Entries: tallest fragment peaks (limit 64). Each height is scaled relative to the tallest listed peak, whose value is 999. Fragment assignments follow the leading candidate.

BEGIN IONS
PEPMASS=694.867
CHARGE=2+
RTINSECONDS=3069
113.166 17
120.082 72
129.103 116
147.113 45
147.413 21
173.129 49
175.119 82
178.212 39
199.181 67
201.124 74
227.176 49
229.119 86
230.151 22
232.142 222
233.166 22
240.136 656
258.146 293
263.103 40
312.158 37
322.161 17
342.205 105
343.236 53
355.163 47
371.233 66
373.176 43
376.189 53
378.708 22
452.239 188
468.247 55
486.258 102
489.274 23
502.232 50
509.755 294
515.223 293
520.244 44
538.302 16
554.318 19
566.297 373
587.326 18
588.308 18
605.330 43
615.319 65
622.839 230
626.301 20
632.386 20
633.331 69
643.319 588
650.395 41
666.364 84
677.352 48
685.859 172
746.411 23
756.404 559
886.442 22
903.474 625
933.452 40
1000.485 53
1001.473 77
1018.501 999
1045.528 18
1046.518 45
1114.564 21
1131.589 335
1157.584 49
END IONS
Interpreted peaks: 120.082 immonium F, 173.129 int(SL-CO), 175.119 y_1, 199.181 int(LL-CO), 201.124 int(SL), 227.176 int(LL), 229.119 int(LD), 230.151 a_3, 232.142 y_2, 240.136 b_3-H2O, 258.146 b_3, 263.103 int(DF), 322.161 y_6++, 342.205 int(LLD), 343.236 a_4, 371.233 b_4, 376.189 int(LDF), 378.708 y_7++, 452.239 y_8++, 468.247 b_5-H2O, 486.258 b_5, 489.274 int(LLDF), 509.755 y_9++, 515.223 y_5, 566.297 y_10++, 605.330 a_6, 615.319 b_6-H2O, 622.839 y_11++, 633.331 b_6, 643.319 y_6, 685.859 precursor-H2O++, 746.411 b_7, 756.404 y_7, 886.442 y_8-NH3, 903.474 y_8, 1000.485 y_9-H2O, 1001.473 y_9-NH3, 1018.501 y_9, 1114.564 y_10-NH3, 1131.589 y_10, 1157.584 b_11
Peptide matches:
1. GSLLDFLKD(-18.01)GEGR (low, 55%)
2. GSLLDFLKDGE(-18.01)GR (very low, 35%)
Too few site-determining ions to place the modification firmly.

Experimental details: The sample: run type: standard; material: synthetic tryptic peptide pool. Which instrument and fragmentation? Orbitrap Fusion ETD and HCD. Source: synthetic peptides.